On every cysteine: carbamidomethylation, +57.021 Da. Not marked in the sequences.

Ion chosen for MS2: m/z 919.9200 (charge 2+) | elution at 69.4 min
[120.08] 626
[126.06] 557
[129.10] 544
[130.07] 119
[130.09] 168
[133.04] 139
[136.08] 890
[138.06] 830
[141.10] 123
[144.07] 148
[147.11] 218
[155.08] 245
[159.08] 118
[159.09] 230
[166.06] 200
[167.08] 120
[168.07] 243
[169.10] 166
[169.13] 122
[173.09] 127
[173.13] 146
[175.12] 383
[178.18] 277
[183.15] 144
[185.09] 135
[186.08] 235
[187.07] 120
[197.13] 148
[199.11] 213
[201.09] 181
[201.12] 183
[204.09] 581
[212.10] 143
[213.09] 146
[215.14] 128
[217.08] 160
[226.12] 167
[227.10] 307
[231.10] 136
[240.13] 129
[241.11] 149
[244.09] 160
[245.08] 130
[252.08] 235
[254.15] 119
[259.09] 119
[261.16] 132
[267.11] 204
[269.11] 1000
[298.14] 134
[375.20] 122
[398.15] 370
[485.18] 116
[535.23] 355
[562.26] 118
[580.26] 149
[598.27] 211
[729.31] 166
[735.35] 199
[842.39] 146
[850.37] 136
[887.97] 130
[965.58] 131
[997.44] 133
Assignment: MHESLMLFDSICNNK 99%
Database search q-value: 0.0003
Residues the ladder does not order: M1-H2, S10-I11
Identified fragments:
[120.08] 626 = Imm-F
[126.06] 557 = ?
[129.10] 544 = y(1)-H2O
[130.07] 119 = ?
[130.09] 168 = y(1)-NH3
[133.04] 139 = Imm-C(cam)
[136.08] 890 = ?
[138.06] 830 = ?
[141.10] 123 = ?
[144.07] 148 = ?
[147.11] 218 = y(1)
[155.08] 245 = ?
[159.08] 118 = ?
[159.09] 230 = ?
[166.06] 200 = ?
[167.08] 120 = ?
[168.07] 243 = ?
[169.10] 166 = ?
[169.13] 122 = ?
[173.09] 127 = ?
[173.13] 146 = ?
[175.12] 383 = ?
[178.18] 277 = ?
[183.15] 144 = ?
[185.09] 135 = ?
[186.08] 235 = ?
[187.07] 120 = ?
[197.13] 148 = ?
[199.11] 213 = ?
[201.09] 181 = ?
[201.12] 183 = ?
[204.09] 581 = ?
[212.10] 143 = ?
[213.09] 146 = ?
[215.14] 128 = ?
[217.08] 160 = ?
[226.12] 167 = ?
[227.10] 307 = ?
[231.10] 136 = ?
[240.13] 129 = ?
[241.11] 149 = a(2)
[244.09] 160 = ?
[245.08] 130 = ?
[252.08] 235 = ?
[254.15] 119 = ?
[259.09] 119 = ?
[261.16] 132 = y(2)
[267.11] 204 = ?
[269.11] 1000 = b(2)
[298.14] 134 = ?
[375.20] 122 = y(3)
[398.15] 370 = b(3)
[485.18] 116 = b(4)
[535.23] 355 = y(4)
[562.26] 118 = ?
[580.26] 149 = b(5)-H2O
[598.27] 211 = b(5)
[729.31] 166 = b(6)
[735.35] 199 = y(6)
[842.39] 146 = b(7)
[850.37] 136 = y(7)
[887.97] 130 = ?
[965.58] 131 = ?
[997.44] 133 = y(8)

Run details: Enzyme used for proteolysis: trypsin. Spectra were recorded on Orbitrap Fusion Lumos using HCD fragmentation.